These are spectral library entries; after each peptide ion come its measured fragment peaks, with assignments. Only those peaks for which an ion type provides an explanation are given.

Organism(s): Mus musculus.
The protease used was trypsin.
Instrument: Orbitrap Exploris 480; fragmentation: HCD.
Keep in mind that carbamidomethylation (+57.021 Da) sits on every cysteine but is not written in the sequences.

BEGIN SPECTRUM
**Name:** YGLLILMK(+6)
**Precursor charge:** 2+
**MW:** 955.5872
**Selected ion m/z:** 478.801
# Peak m/z,Intensity %,Ion
135.1227,5.9,y(1)-H2O
136.0761,100.0,Y immonium
136.1044,4.0,y(1)-NH3
143.1186,1.0,GL-CO internal
153.1332,10.2,y(1)
171.1137,1.1,GL internal
193.0973,6.6,a(2)
199.1804,6.4,LL-CO internal
217.1351,1.6,LM-CO internal
221.0924,13.8,b(2)
227.1755,11.7,LL internal
245.1337,1.1,LM internal
266.1635,1.6,y(2)-H2O
284.1722,8.9,y(2)
334.1767,6.0,b(3)
340.2601,9.1,LLI internal
358.2168,1.1,ILM internal
419.2659,1.4,a(4)
447.2603,1.9,b(4)
453.3444,1.4,LLIL internal
510.3459,13.5,y(4)
623.4274,13.2,y(5)
736.5105,7.9,y(6)
793.5329,25.4,y(7)
END SPECTRUM
Estimated confidence: very high

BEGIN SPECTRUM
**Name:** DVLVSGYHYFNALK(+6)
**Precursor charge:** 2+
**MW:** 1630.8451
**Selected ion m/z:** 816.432
# Peak m/z,Intensity %,Ion
110.0716,70.8,H immonium
120.0812,35.6,F immonium
135.1228,28.1,y(1)-H2O
136.0759,37.9,Y immonium
136.1070,15.0,y(1)-NH3
153.1331,32.1,y(1)
185.1660,14.6,VL-CO internal
187.1082,63.3,a(2)
213.1608,10.5,VL internal
215.1027,100.0,b(2)
266.2184,9.9,y(2)
328.1874,70.3,b(3)
337.2548,5.8,y(3)
358.1536,7.9,GYH internal
427.2554,10.4,b(4)
445.1846,8.9,SGYH internal
449.7464,5.3,y(7) 2+
559.7934,5.4,y(9) 2+
598.3688,15.7,y(5)
603.3071,19.4,y(10) 2+
652.8424,8.1,y(11) 2+
653.3458,8.8,y(11) 2+ 13C
709.3837,10.9,y(12) 2+
761.4312,25.0,y(6)
898.4871,22.7,y(7)
1044.5168,7.6,y(8)-NH3
1061.5482,9.1,y(8)
1118.5756,23.8,y(9)
1188.5905,8.8,y(10)-NH3
1205.6085,72.5,y(10)
1295.6121,6.0,b(11)
1304.6724,25.5,y(11)
1417.7759,6.2,y(12)
END SPECTRUM
Estimated confidence: very high

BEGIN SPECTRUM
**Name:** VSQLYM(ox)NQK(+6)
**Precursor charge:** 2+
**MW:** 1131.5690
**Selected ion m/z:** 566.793
# Peak m/z,Intensity %,Ion
135.1233,21.7,y(1)-H2O
136.0767,36.3,Y immonium
153.1339,20.9,y(1)
159.1137,42.5,a(2)
187.1089,25.9,b(2)
264.1650,13.1,y(2)-NH3
297.1561,28.1,b(3)-H2O
315.1711,10.9,b(3)
329.1862,15.9,SQL internal
395.2340,26.6,y(3)
542.2751,34.9,y(4)
641.3391,40.4,y(5)-CH4SO
705.3337,100.0,y(5)
754.4175,26.4,y(6)-CH4SO
818.4177,81.9,y(6)
946.4736,15.5,y(7)
1033.5127,23.9,y(8)
END SPECTRUM
Estimated confidence: very high

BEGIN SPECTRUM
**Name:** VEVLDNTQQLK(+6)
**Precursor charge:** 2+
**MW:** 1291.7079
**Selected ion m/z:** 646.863
# Peak m/z,Intensity %,Ion
135.1230,38.1,y(1)-H2O
136.1072,30.8,y(1)-NH3
153.1330,68.1,y(1)
201.1226,47.0,a(2)
229.1195,100.0,b(2)
266.2182,24.4,y(2)
328.1873,21.5,b(3)
737.4248,19.0,y(6)
852.4550,46.6,y(7)
965.5332,62.0,y(8)
1064.6202,28.6,y(9)
END SPECTRUM
Estimated confidence: very high

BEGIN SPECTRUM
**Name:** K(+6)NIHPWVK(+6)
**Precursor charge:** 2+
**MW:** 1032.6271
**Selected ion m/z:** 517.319
# Peak m/z,Intensity %,Ion
110.0713,64.2,H immonium
135.1228,100.0,y(1)-H2O
136.1075,36.2,y(1)-NH3
153.1338,52.2,y(1)
232.1403,17.1,b(2)-NH3
252.2025,34.8,y(2)
383.2121,19.9,b(6)-NH3 2+
499.3093,36.7,b(4)
535.3353,96.4,y(4)
899.5260,35.0,y(7)
END SPECTRUM
Estimated confidence: very high